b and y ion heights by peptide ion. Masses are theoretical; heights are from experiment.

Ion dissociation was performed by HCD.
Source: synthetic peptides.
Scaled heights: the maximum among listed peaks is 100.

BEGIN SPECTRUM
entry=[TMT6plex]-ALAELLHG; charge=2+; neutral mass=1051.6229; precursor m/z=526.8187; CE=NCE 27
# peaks
213.098 / 100 y2
301.207 / 2 b1
326.182 / 10 y3
414.291 / 2 b2
439.266 / 4 y4
485.328 / 3 b3
489.303 / 63 b7^2
614.371 / 19 b4
727.455 / 43 b5
840.539 / 81 b6
END SPECTRUM

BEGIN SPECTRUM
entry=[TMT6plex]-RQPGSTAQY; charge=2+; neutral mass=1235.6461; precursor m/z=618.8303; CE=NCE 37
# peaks
182.081 / 27 y1
310.140 / 15 y2
334.706 / 6 b4^2
378.222 / 12 b5^2
381.177 / 3 y3
386.271 / 25 b1
428.746 / 49 b6^2
464.264 / 55 b7^2
528.293 / 100 b8^2
668.404 / 5 b4
723.331 / 16 y7
755.436 / 7 b5
856.484 / 32 b6
927.521 / 51 b7
1055.579 / 14 b8
END SPECTRUM

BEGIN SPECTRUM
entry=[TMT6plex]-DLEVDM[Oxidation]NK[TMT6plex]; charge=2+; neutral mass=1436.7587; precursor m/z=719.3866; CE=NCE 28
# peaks
345.197 / 60 b1
376.276 / 20 y1
458.281 / 25 b2
490.319 / 14 y2
587.324 / 46 b3
637.354 / 66 y3
686.392 / 30 b4
752.381 / 22 y4
801.419 / 100 b5
851.449 / 16 y5
948.455 / 4 b6
980.492 / 9 y6
1093.576 / 14 y7
END SPECTRUM

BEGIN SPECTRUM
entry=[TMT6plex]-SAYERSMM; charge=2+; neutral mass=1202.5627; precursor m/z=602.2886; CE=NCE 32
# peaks
150.058 / 31 y1
281.099 / 23 y2
317.202 / 29 b1
388.239 / 29 b2
418.727 / 92 b5^2
462.243 / 49 b6^2
524.232 / 49 y4
527.763 / 60 b7^2
551.303 / 70 b3
680.345 / 100 b4
816.338 / 30 y6
887.375 / 55 y7
END SPECTRUM

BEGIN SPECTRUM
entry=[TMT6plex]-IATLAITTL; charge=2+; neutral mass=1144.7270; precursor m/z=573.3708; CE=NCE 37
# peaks
132.102 / 4 y1
233.150 / 19 y2
343.254 / 6 b1
414.291 / 7 b2
515.339 / 22 b3
628.423 / 51 b4
699.460 / 100 b5
812.544 / 21 b6
913.592 / 3 b7
END SPECTRUM

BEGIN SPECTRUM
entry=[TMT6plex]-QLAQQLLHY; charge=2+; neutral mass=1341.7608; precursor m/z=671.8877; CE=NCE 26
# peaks
319.140 / 55 y2
358.229 / 3 b1
432.224 / 8 y3
471.313 / 2 b2
542.350 / 6 b3
545.308 / 2 y4
581.351 / 61 b8^2
670.409 / 9 b4
798.467 / 23 b5
911.551 / 47 b6
985.547 / 3 y8
1024.635 / 100 b7
END SPECTRUM

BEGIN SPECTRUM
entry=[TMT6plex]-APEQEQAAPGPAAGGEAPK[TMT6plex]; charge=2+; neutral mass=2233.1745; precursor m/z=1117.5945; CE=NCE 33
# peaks
301.207 / 42 b1
376.276 / 15 y1
398.260 / 2 b2
473.328 / 100 y2
513.793 / 1 y9^2
527.303 / 15 b3
544.366 / 31 y3
590.830 / 4 y11^2
655.361 / 12 b4
673.408 / 5 y4
730.430 / 9 y5
784.404 / 20 b5
787.451 / 22 y6
858.488 / 13 y7
912.462 / 32 b6
929.525 / 2 y8
967.495 / 2 y18^2
983.500 / 48 b7
1026.578 / 24 y9
1054.537 / 56 b8
1083.600 / 10 y10
1151.589 / 1 b9
1180.652 / 70 y11
1208.611 / 4 b10
1251.689 / 12 y12
1322.727 / 5 y13
1376.701 / 2 b12
1447.738 / 2 b13
1450.785 / 2 y14
1579.828 / 1 y15
1690.823 / 3 b16
1761.860 / 2 b17
1933.982 / 2 y18
END SPECTRUM

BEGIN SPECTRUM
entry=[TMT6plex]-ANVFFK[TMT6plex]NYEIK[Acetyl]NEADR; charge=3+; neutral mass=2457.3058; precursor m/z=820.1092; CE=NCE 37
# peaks
175.119 / 100 y1
290.146 / 6 y2
301.207 / 30 b1
361.183 / 27 y3
415.250 / 49 b2
490.226 / 7 y4
514.319 / 34 b3
583.360 / 9 b6^2
604.269 / 9 y5
640.382 / 11 b7^2
661.387 / 21 b4
721.913 / 6 b8^2
774.374 / 10 y6
786.435 / 16 b9^2
808.456 / 8 b5
825.936 / 1 y11^2
842.977 / 5 b10^2
887.458 / 12 y7
928.030 / 2 b11^2
973.004 / 2 y13^2
1016.501 / 5 y8
1142.604 / 4 b15^2
1179.564 / 5 y9
1293.607 / 6 y10
END SPECTRUM

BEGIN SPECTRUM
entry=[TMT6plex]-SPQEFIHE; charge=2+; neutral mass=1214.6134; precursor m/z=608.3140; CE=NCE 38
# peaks
285.119 / 98 y2
317.202 / 21 b1
398.203 / 6 y3
534.787 / 5 b7^2
542.314 / 18 b3
545.272 / 2 y4
671.356 / 88 b4
674.314 / 1 y5
818.425 / 100 b5
899.426 / 2 y7
931.509 / 46 b6
END SPECTRUM

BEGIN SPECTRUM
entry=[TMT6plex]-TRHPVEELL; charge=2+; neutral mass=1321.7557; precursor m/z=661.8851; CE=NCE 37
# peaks
132.102 / 5 y1
245.186 / 9 y2
361.219 / 7 b4^2
410.753 / 17 b5^2
475.274 / 39 b6^2
487.319 / 15 b2
539.796 / 100 b7^2
596.338 / 38 b8^2
624.378 / 5 b3
949.542 / 5 b6
1078.584 / 12 b7
END SPECTRUM